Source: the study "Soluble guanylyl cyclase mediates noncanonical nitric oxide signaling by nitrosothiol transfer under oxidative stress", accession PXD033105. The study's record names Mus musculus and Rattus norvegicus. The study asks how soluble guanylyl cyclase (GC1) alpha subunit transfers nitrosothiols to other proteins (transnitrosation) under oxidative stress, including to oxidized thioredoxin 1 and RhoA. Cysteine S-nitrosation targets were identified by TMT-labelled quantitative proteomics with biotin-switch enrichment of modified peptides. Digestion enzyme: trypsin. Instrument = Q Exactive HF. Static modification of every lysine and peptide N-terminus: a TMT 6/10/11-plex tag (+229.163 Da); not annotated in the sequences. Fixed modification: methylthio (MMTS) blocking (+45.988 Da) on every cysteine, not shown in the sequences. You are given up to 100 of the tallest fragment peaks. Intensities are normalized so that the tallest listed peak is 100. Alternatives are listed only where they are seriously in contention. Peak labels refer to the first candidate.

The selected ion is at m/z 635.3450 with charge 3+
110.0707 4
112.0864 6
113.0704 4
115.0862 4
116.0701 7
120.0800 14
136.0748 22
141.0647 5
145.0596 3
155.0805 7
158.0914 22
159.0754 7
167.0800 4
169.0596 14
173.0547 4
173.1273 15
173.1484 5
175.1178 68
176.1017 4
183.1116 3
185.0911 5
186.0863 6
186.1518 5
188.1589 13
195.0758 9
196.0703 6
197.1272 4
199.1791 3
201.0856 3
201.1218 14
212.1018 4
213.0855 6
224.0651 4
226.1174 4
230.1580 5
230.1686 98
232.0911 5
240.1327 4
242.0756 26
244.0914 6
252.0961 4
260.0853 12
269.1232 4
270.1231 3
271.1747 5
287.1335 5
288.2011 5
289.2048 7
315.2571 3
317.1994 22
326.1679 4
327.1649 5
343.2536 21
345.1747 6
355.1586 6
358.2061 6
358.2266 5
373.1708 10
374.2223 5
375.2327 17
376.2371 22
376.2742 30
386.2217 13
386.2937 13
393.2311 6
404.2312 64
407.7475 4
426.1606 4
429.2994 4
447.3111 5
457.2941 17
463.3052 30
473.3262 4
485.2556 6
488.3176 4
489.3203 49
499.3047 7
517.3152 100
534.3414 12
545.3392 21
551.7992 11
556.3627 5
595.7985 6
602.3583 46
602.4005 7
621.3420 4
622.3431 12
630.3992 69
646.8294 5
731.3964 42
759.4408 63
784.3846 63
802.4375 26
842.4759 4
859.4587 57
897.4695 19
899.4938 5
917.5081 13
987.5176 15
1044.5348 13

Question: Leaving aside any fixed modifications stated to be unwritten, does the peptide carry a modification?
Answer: None.

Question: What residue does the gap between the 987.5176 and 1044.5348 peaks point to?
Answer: Taking the difference yields 57.0172, in agreement with glycine (G), residue mass 57.0215.

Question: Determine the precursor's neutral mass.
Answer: The calculation (m/z − 1.00728) × 3 returns 1903.013 Da.

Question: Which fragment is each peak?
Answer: y1 +R = 175.1178, y2 +L = 288.2011, y3 +S = 375.2327, y4 +L = 488.3176, y5 +G = 545.3392, y6 +G = 602.3583, y7 +E = 731.3964, y8 +A = 802.4375, y9 +G = 859.4587, y10 +Q = 987.5176, y11 +G = 1044.5348, b1 +S = 317.1994, b2 +S = 404.2312, b3 +L = 517.3152, b4 +I = 630.3992, b5 +E = 759.4408, b7 +TG = 917.5081, y1-NH3 = 158.0914, y2-NH3 = 271.1747, y3-NH3 = 358.2061, y10-H2O++ = 485.2556, b2-H2O = 386.2217, b3-H2O = 499.3047, b6-H2O = 842.4759, b7-H2O = 899.4938, a1 = 289.2048, a2 = 376.2371, a3 = 489.3203, a4 = 602.4005, internal TG-H2O = 141.0647, internal TG = 159.0754, internal SL-CO = 173.1273, internal SL-H2O = 183.1116, internal GQ = 186.0863, internal AE = 201.0856, internal SL = 201.1218, internal EGG = 244.0914, internal TGQ-H2O = 269.1232, internal TGQ = 287.1335, imm. R-NH3 = 112.0864, whole tag = 230.1686

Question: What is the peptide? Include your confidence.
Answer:
  SSLIETGQGAEGGLSLR [very high, 99%]

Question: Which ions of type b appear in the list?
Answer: b1, b2, b3, b4, b5 and b7.

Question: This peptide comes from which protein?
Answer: Regulator of G-protein signaling 3 (Rgs3, P49797, Rattus norvegicus), residues 686 to 702.

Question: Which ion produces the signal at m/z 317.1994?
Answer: m/z 317.1994 is due to b1, that is, the first residue (S), charge 1+.

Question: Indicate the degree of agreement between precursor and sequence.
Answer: Referenced to the computed m/z of 635.3477, the error is -4.3 ppm.